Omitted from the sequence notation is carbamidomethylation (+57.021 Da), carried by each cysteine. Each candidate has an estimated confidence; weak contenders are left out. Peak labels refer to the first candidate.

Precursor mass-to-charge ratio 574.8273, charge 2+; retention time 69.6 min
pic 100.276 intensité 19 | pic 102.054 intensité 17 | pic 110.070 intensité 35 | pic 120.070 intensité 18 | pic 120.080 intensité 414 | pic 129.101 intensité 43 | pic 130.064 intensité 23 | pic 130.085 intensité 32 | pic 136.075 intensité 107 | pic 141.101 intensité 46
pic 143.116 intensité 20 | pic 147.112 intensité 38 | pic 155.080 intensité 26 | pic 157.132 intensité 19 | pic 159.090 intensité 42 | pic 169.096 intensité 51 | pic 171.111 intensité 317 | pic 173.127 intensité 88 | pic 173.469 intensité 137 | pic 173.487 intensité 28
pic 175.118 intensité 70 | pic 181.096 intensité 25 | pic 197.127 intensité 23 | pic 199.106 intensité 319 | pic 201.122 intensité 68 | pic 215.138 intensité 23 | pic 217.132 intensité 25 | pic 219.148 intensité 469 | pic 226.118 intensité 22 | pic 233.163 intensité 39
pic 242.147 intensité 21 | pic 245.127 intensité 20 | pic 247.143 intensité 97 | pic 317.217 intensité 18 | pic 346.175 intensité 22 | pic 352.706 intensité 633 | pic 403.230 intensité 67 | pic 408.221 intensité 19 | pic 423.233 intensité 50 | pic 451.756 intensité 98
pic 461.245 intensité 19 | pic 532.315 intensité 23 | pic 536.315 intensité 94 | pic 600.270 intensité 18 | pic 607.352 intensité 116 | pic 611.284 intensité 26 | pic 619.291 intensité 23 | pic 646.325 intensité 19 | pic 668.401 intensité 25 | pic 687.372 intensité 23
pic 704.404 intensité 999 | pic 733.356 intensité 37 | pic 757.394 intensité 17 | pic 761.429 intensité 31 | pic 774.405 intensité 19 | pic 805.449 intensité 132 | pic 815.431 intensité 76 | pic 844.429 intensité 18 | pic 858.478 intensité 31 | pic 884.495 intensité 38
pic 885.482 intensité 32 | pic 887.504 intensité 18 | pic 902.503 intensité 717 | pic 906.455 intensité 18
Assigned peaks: 175.118: y1 | 423.233: y3 | 536.315: y4 | 607.352: y5 | 704.404: y6 | 352.706: y6^2 | 805.449: y7 | 403.230: y7^2 | 902.503: y8 | 451.756: y8^2 | 247.143: b2 | 687.372: y6-17 | 884.495: y8-18 | 885.482: y8-17 | 219.148: a2 | 141.101: internal PA-28 | 169.096: internal PA | 171.111: internal PT-28 | 181.096: internal PT-18 | 197.127: internal VP | 199.106: internal PT | 215.138: internal LT | 120.080: F immonium
Suggested sequence: FVPTPALTFR - 0.99
Modifications: none
Formula: C56H85N13O13
Mass error: +0.9 ppm
Intensity explained: 78%
Cleavages seen: 7 of 9

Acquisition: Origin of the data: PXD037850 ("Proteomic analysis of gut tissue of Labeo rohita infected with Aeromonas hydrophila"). The biological material was derived from Labeo rohita. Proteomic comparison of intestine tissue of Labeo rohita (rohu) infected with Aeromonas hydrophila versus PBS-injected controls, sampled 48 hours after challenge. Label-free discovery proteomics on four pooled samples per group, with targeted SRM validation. Cleavage enzyme: trypsin. Instrument used: Orbitrap Fusion. Fragmentation used: HCD.